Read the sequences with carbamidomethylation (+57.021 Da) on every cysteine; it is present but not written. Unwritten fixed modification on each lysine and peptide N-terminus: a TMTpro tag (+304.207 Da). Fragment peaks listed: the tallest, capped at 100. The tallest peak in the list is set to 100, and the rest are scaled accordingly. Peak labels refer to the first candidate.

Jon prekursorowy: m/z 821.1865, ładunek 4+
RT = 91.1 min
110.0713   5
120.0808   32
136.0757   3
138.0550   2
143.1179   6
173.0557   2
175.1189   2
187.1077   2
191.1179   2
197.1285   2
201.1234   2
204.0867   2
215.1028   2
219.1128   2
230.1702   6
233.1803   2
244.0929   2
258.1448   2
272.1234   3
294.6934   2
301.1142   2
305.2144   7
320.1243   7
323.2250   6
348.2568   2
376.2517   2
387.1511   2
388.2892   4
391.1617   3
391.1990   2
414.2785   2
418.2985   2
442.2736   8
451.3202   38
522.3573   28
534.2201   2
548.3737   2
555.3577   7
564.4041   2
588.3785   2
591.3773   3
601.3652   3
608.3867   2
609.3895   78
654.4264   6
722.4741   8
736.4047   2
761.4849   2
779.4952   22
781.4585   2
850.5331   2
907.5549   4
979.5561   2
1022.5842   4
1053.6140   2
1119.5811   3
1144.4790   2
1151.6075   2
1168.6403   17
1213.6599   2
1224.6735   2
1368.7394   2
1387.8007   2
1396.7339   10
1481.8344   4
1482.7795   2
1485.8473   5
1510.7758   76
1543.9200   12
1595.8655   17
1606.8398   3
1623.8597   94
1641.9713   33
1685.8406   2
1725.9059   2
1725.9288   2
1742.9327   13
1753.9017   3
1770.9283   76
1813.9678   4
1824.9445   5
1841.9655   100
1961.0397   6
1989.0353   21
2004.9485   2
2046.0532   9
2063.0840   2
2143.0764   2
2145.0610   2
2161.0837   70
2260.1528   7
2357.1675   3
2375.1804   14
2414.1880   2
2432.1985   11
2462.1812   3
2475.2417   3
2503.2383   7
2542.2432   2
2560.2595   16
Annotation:
  451.3202 y(1)
  522.3573 y(2)
  609.3895 y(3)
  722.4741 y(4)
  779.4952 y(5)
  850.5331 y(6)
  907.5549 y(7)
  1022.5842 y(8)
  442.2736 b(1)
  555.3577 b(2)
  654.4264 b(3)
  1053.6140 b(7)
  1168.6403 b(8)
  1396.7339 b(10)
  1510.7758 b(11)
  1623.8597 b(12)
  1770.9283 b(13)
  1841.9655 b(14)
  1989.0353 b(15)
  2046.0532 b(16)
  2161.0837 b(17)
  2260.1528 b(18)
  2375.1804 b(19)
  2432.1985 b(20)
  2503.2383 b(21)
  2560.2595 b(22)
  591.3773 y(3)-H2O
  761.4849 y(5)-H2O
  1151.6075 b(8)-NH3
  1606.8398 b(12)-NH3
  1753.9017 b(13)-NH3
  1824.9445 b(14)-NH3
  2143.0764 b(17)-H2O
  2357.1675 b(19)-H2O
  2414.1880 b(20)-H2O
  2542.2432 b(22)-H2O
  414.2785 a(1)
  1368.7394 a(10)
  1482.7795 a(11)
  1595.8655 a(12)
  1742.9327 a(13)
  1813.9678 a(14)
  1961.0397 a(15)
  2475.2417 a(21)
  173.0557 internal GD
  187.1077 internal DV-CO
  191.1179 internal FA-CO
  201.1234 internal IS
  215.1028 internal DV
  219.1128 internal FA
  244.0929 internal GGE
  258.1448 internal GIS
  272.1234 internal GDV
  301.1142 internal DGAG
  320.1243 internal FGD
  387.1511 internal GDVD
  391.1617 internal AFGD
  110.0713 imm(H)
  120.0808 imm(F)
  305.2144 cleaved tag
ID: HLVGGERDPMNLFAFGDVDGAGISAK (confidence 0.99)
Modified residues: only the fixed ones | Calculated monoisotopic mass: 3280.7160 Da | Share of listed intensity explained: 86% | Precursor neutral mass: 3280.717 Da

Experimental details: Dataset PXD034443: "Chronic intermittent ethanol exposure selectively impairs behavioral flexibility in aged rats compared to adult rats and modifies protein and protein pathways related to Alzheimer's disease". The origin of the sample is Rattus norvegicus. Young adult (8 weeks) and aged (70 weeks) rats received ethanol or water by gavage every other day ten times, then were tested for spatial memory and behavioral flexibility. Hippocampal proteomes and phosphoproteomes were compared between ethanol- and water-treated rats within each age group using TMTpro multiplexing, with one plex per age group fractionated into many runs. Sample details: material: hippocampus; time: young adult (8 weeks old at start); tmt mix: ethanol gavage and water gavage rats; fraction: 6. The enzyme used for digestion was trypsin. MS/MS acquired on Q Exactive HF.